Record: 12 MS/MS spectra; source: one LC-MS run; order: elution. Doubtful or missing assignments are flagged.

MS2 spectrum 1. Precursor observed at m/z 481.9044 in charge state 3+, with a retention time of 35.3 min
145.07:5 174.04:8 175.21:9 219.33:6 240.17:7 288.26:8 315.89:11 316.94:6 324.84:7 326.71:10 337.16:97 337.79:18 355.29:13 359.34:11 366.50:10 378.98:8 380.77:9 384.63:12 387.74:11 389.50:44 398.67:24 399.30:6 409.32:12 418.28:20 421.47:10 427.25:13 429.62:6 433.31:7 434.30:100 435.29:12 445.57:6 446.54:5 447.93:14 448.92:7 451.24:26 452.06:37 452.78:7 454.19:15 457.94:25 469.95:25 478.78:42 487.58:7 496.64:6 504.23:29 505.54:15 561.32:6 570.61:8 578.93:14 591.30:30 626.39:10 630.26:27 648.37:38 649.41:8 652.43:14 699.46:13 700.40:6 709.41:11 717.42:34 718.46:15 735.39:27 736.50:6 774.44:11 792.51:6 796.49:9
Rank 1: [+304.2054]-EW[+31.9898]GSGSDTLR [90%]
PTMs: an iTRAQ 8-plex tag on the N-terminus and dioxidation on W2
Share of listed intensity explained: 35%
Neutral mass: 1442.691 Da
Peaks accounted for: y1 at 175.21, y2 at 288.26, y6²⁺ at 324.84, b5-H2O²⁺ at 418.28, b5²⁺ at 427.25, b1 at 434.30, b1 13C at 435.29, y4 at 504.23, b8²⁺ at 578.93, y5 at 591.30, b9-H2O²⁺ at 626.39, y6 at 648.37, y6 13C at 649.41, b2 at 652.43, b3 at 709.41, y7 at 735.39, y7 13C at 736.50, y8-H2O at 774.44, y8 at 792.51, b4 at 796.49

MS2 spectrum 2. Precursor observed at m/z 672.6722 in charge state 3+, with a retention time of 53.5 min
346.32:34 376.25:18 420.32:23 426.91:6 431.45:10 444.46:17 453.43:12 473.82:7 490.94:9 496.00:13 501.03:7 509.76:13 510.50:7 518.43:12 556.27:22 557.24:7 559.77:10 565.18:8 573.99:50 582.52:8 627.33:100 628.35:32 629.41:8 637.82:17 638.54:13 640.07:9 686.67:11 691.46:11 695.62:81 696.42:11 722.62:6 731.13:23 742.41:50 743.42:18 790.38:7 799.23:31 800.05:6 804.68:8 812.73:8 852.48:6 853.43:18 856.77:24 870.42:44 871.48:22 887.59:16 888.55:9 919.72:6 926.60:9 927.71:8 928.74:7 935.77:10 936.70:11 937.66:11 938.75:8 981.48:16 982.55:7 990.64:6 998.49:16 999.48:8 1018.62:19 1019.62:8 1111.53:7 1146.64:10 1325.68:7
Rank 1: [+304.2054]-DRDITLQQDAYW[+31.9898]R [85%]
PTMs: an iTRAQ 8-plex tag on the N-terminus and dioxidation on W12
Share of listed intensity explained: 74%
Neutral mass: 2014.995 Da
Peaks accounted for: b3²⁺ at 346.32, y2-NH3 at 376.25, b1 at 420.32, y6-H2O²⁺ at 426.91, b5²⁺ at 453.43, y7-H2O²⁺ at 490.94, b6-H2O²⁺ at 501.03, b6²⁺ at 509.76, y3 at 556.27, y3 13C at 557.24, b7²⁺ at 573.99, y4 at 627.33, y4 13C at 628.35, b8²⁺ at 637.82, b3 at 691.46, b9²⁺ at 695.62, b10²⁺ at 731.13, y5 at 742.41, y5 13C at 743.42, y12²⁺ at 799.23, b4 at 804.68, b11²⁺ at 812.73, y6-H2O at 852.48, y6-NH3 at 853.43, y6 at 870.42, y6 13C at 871.48, b5-H2O at 887.59, y7-NH3 at 981.48, y7-NH3 13C at 982.55, y7 at 998.49, y7 13C at 999.48, b6 at 1018.62, b6 13C at 1019.62, y8 at 1111.53, b7 at 1146.64, y10 at 1325.68

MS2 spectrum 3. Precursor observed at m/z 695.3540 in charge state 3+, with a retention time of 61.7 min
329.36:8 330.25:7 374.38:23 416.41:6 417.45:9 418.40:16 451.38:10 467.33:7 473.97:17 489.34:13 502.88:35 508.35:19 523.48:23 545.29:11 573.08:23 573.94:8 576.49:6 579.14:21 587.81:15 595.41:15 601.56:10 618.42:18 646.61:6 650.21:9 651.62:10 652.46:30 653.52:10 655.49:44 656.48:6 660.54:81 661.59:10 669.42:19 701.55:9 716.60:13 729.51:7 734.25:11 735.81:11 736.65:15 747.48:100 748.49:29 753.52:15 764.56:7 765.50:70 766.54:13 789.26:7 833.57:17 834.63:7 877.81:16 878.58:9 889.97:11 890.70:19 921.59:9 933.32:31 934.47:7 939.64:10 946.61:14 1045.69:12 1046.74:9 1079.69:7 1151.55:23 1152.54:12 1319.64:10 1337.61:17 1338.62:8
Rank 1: [+304.2054]-LAEM[+15.9949]PAD[-18.0106]SGYPAYLGAR [55%]; alternatively [+304.2054]-LAEM[+15.9949]PADS[-18.0106]GYPAYLGAR [35%]
These differ only in where the modification sits.
Protein match: V-type proton ATPase catalytic subunit A (Atp6v1a, A0A1W2Q641)
Neutral mass: 2083.040 Da
Peaks accounted for, assuming the first: y4 at 416.41, b1 at 418.40, b6²⁺ at 467.33, b2 at 489.34, y11²⁺ at 576.49, y5 or b9-H2O²⁺ at 579.14, b9²⁺ at 587.81, b3 at 618.42, y6 at 650.21, y13²⁺ at 660.54, b10²⁺ at 669.42, y7-H2O at 729.51, y14²⁺ at 734.25, y7 at 747.48, y7 13C at 748.49, b12²⁺ at 753.52, b4 at 765.50, b4 13C at 766.54, b6 at 933.32, b6 13C at 934.47, b16-H2O²⁺ at 946.61, y11 at 1151.55, y11 13C at 1152.54, y13 at 1319.64, b10 at 1337.61, b10 13C at 1338.62

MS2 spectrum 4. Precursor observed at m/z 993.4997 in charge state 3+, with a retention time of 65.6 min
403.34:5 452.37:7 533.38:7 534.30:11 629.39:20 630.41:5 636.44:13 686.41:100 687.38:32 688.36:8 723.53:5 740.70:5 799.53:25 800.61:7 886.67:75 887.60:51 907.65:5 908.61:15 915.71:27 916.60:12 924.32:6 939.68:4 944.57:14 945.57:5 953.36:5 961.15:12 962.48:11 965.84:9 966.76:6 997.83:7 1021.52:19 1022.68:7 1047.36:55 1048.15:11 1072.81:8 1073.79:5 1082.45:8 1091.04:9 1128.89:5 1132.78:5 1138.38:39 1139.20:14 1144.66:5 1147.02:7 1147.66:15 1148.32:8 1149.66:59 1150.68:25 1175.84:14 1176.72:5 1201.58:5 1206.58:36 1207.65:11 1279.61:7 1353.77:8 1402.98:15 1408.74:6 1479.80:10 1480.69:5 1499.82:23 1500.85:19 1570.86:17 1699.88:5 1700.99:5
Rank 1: [+304.2054]-M[+15.9949]ALSGQLQGPPVAEMM[+31.9898]VSLGPEEVR [55%]; alternatively [+304.2054]-M[+15.9949]ALSGQLQGPPVAEM[+31.9898]MVSLGPEEVR [35%]
These differ only in where the modification sits.
Neutral mass: 2977.477 Da
Peaks accounted for, assuming the first: y3 at 403.34, b1 at 452.37, y5 at 629.39, y5 13C at 630.41, b3 at 636.44, y6 at 686.41, y6 13C at 687.38, b4 at 723.53, y13²⁺ at 740.70, y7 at 799.53, y7 13C at 800.61, y8 at 886.67, y8 13C at 887.60, b6 at 908.61, y17²⁺ at 915.71, b16²⁺ at 997.83, b7 at 1021.52, b7 13C at 1022.68, b17²⁺ at 1047.36, y21²⁺ at 1128.89, b8-NH3 at 1132.78, b19-H2O²⁺ at 1138.38, b8 at 1149.66, b8 13C at 1150.68, b20²⁺ at 1175.84, b9 at 1206.58, b9 13C at 1207.65, y11 at 1279.61, b24²⁺ at 1402.98, y12 at 1408.74, y13 at 1479.80, y13 13C at 1480.69, b12 at 1499.82, b12 13C at 1500.85, b13 at 1570.86, b14 at 1699.88, b14 13C at 1700.99

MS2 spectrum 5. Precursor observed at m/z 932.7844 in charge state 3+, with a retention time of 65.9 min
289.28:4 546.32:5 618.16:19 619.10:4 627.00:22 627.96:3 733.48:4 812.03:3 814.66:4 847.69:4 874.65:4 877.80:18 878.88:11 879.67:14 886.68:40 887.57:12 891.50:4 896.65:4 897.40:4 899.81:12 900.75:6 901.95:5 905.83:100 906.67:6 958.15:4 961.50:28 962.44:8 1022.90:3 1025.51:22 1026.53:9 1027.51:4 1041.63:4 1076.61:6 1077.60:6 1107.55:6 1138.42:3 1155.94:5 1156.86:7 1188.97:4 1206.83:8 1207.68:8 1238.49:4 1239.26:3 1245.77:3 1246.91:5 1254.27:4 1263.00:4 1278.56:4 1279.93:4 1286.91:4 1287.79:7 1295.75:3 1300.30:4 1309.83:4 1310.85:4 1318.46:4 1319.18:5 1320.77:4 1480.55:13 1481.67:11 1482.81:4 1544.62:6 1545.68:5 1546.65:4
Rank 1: [+304.2054]-TVLAIRYDAFGEDSSSAM[+31.9898]GAENR [35%]
Neutral mass: 2795.331 Da
Peaks accounted for: y2 at 289.28, y5 at 546.32

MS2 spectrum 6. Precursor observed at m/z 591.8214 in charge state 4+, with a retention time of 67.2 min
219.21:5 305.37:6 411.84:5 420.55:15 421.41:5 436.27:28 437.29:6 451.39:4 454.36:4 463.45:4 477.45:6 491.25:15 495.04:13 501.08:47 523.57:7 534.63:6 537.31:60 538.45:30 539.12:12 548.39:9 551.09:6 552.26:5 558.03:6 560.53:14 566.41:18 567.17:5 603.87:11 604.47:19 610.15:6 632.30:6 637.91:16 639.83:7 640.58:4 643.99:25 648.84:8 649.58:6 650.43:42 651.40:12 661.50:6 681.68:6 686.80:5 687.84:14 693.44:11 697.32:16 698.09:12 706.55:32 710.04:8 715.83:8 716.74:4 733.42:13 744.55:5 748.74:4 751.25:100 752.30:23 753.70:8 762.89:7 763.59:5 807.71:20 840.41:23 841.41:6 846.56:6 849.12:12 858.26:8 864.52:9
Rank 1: [+304.2054]-N[+0.9840]ASDM[+15.9949]IDK[+304.2054]LTLTFNR [95%]
PTMs: an iTRAQ 8-plex tag on the N-terminus, deamidation on N1, oxidation on M5 and an iTRAQ 8-plex tag on K8
Share of listed intensity explained: 46%
Neutral mass: 2363.256 Da
Peaks accounted for: y3 at 436.27, y3 13C at 437.29, b2 at 491.25, y4 at 537.31, y5 at 650.43, y5 13C at 651.40, b4 at 693.44, y9²⁺ at 706.55, y6-H2O at 733.42, b8²⁺ or y6 at 751.25, b9²⁺ at 807.71, b5 at 840.41, b5 13C at 841.41, y7-H2O at 846.56, b10-H2O²⁺ at 849.12, b10²⁺ at 858.26, y7 at 864.52

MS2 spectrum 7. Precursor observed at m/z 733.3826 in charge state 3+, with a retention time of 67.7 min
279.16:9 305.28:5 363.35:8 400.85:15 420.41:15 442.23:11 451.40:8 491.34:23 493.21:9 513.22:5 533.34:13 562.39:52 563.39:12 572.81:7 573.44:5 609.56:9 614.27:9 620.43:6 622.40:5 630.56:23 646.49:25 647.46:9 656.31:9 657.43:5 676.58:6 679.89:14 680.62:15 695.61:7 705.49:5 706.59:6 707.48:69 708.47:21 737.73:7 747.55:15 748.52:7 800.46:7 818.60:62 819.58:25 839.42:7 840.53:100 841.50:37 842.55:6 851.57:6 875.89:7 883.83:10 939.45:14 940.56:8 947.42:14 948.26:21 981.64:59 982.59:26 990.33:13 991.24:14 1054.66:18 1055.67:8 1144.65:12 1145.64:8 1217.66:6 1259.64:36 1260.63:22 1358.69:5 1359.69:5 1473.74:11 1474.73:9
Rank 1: [+304.2054]-DLLTAYYDVDYE[-18.0106]K[+304.2054] [90%]
PTMs: an iTRAQ 8-plex tag on the N-terminus, dehydration on E12 and an iTRAQ 8-plex tag on K13
Share of listed intensity explained: 75%
Protein match: Protein disulfide-isomerase A3 (Pdia3, P11598)
Neutral mass: 2197.126 Da
Peaks accounted for: y3²⁺ at 363.35, b1 at 420.41, y1 at 451.40, b6²⁺ at 491.34, b2 at 533.34, y2 at 562.39, y2 13C at 563.39, b7²⁺ at 572.81, y7²⁺ at 609.56, b8²⁺ at 630.56, b3 at 646.49, b3 13C at 647.46, b9²⁺ at 679.89, y3-H2O at 707.48, b10²⁺ at 737.73, b4 at 747.55, b4 13C at 748.52, b5 at 818.60, b5 13C at 819.58, y4 at 840.53, y4 13C at 841.50, y5 at 939.45, y5 13C at 940.56, b6 at 981.64, b6 13C at 982.59, y6 at 1054.66, y6 13C at 1055.67, b7 at 1144.65, b7 13C at 1145.64, y7 at 1217.66, b8 at 1259.64, b8 13C at 1260.63, b9 at 1358.69, b9 13C at 1359.69, b10 at 1473.74, b10 13C at 1474.73

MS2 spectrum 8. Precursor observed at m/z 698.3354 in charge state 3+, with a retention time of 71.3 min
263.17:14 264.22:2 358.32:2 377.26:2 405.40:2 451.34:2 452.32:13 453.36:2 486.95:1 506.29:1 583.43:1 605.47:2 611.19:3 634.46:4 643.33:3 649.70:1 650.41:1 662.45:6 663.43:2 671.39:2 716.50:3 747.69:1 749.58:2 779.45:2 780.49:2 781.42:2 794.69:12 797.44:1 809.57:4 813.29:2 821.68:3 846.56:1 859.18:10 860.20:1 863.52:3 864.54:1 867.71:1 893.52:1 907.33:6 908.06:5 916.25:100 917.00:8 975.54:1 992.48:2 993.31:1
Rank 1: [+304.2054]-FPLM[+15.9949]YEENSRENPF [85%]; alternatively [+304.2054]-FP[+15.9949]LMYEENSRENPF [15%]
These differ only in where the modification sits.
PTMs: an iTRAQ 8-plex tag on the N-terminus and oxidation on M4
Share of listed intensity explained: 69%
Neutral mass: 2091.984 Da
Peaks accounted for, assuming the first: y2 at 263.17, b1 at 452.32, b1 13C at 453.36, b10²⁺ at 794.69, b4 at 809.57, y13²⁺ at 821.68, b11²⁺ at 859.18, y7 at 863.52, y7 13C at 864.54, b12²⁺ at 916.25, y8 at 992.48, y8 13C at 993.31

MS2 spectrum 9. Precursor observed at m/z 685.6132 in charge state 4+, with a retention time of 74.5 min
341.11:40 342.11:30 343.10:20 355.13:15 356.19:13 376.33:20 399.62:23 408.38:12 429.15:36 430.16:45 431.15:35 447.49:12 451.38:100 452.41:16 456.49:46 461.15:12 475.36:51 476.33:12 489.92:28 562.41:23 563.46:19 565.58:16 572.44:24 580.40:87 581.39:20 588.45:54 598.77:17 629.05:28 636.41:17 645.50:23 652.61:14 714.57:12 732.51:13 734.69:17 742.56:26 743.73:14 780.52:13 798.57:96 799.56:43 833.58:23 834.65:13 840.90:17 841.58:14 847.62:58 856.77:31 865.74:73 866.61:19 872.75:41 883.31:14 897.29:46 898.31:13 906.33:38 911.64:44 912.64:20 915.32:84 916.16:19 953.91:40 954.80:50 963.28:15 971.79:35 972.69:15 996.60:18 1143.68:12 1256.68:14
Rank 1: [+304.2054]-AVIGSTYM[+15.9949]LTQDEVLW[+31.9898]EK[+304.2054] [90%]
PTMs: an iTRAQ 8-plex tag on the N-terminus, oxidation on M8, dioxidation on W16 and an iTRAQ 8-plex tag on K18
Share of listed intensity explained: 57%
Protein match: Major vault protein (Mvp, Q62667)
Neutral mass: 2738.424 Da
Peaks accounted for: b1 at 376.33, y1 at 451.38, y1 13C at 452.41, y4²⁺ at 456.49, b2 at 475.36, b2 13C at 476.33, y2-H2O at 562.41, y2 at 580.40, y2 13C at 581.39, b3 at 588.45, b9²⁺ at 629.05, b4 at 645.50, b5-H2O at 714.57, b5 at 732.51, y9²⁺ at 742.56, y3 at 798.57, y3 13C at 799.56, b6 at 833.58, b6 13C at 834.65, b13²⁺ at 865.74, y11²⁺ at 872.75, y4 at 911.64, y4 13C at 912.64, b14²⁺ at 915.32, y12²⁺ at 953.91, b15²⁺ at 971.79, b7 at 996.60, b8 at 1143.68, b9 at 1256.68

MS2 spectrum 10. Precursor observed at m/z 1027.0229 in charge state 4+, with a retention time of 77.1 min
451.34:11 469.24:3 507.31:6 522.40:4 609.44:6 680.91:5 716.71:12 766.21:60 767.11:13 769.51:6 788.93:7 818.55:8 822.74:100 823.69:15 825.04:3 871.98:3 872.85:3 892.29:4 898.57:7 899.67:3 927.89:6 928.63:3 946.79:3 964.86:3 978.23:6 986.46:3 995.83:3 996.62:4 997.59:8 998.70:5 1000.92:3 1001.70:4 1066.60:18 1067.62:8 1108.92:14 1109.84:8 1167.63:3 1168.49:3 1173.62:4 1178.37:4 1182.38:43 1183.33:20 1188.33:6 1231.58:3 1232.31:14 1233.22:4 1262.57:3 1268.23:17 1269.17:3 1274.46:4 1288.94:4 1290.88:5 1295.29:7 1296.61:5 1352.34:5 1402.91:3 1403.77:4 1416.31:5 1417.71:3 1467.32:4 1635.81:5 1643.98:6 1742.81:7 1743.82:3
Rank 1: no confident match
Neutral mass: 4104.062 Da

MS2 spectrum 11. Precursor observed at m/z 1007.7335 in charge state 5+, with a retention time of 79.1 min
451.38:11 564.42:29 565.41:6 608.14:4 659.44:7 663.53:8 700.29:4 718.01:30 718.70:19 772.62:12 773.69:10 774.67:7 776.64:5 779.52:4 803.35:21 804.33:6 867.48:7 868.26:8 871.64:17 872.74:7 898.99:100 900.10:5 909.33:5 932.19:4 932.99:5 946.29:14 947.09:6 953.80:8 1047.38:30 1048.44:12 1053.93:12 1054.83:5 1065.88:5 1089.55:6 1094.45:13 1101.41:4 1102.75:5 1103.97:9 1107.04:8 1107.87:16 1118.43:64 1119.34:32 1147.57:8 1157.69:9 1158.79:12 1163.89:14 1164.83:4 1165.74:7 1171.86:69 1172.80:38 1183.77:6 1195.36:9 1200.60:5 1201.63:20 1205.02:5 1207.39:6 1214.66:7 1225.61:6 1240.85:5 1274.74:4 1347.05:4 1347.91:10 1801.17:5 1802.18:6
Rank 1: unassigned
Neutral mass: 5033.631 Da

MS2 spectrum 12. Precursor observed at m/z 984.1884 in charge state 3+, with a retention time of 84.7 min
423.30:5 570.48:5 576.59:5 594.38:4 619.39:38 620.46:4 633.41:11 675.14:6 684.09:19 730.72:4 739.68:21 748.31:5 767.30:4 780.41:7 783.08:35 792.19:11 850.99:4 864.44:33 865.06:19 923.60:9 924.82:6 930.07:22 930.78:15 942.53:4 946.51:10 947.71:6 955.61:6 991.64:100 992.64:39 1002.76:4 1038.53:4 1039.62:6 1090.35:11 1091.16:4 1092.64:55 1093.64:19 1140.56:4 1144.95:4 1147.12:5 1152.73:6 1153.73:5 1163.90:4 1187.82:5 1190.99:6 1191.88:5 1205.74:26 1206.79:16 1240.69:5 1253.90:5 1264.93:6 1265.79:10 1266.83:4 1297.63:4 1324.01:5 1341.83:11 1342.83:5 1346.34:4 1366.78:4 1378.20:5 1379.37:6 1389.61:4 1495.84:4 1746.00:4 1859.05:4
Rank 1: [+304.2054]-NAEPPPELLTESYITPNPIFFTR [99%]
PTMs: an iTRAQ 8-plex tag on the N-terminus
Share of listed intensity explained: 70%
Protein match: Sulfite oxidase, mitochondrial (Suox, Q07116)
Neutral mass: 2949.543 Da
Peaks accounted for: y3 at 423.30, y4 at 570.48, b3 at 619.39, b3 13C at 620.46, b9²⁺ at 633.41, b10²⁺ at 684.09, b11-H2O²⁺ at 739.68, y6 at 780.41, b12-H2O²⁺ at 783.08, b12²⁺ at 792.19, b13-H2O²⁺ at 864.44, b14²⁺ at 930.07, y8 at 991.64, y8 13C at 992.64, b7 at 1039.62, y9 at 1092.64, y9 13C at 1093.64, b8 at 1152.73, b8 13C at 1153.73, y10 at 1205.74, y10 13C at 1206.79, b20²⁺ at 1264.93, b9 at 1265.79, b10 at 1366.78, b11 at 1495.84, b13 at 1746.00, b14 at 1859.05

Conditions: The sample comes from Rattus rattus. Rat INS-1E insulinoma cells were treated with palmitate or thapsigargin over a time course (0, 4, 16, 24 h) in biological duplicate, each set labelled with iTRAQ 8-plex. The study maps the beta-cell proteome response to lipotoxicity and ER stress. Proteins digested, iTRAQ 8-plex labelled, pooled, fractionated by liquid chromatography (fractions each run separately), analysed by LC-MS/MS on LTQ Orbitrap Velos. The sample: material: INS-1E insulinoma cells; strain: INS-1E. Protein digestion was performed with trypsin. MS instrument: LTQ Orbitrap Velos | fragmentation: CID. Low-resolution MS/MS; allow 0.5 m/z on fragment masses.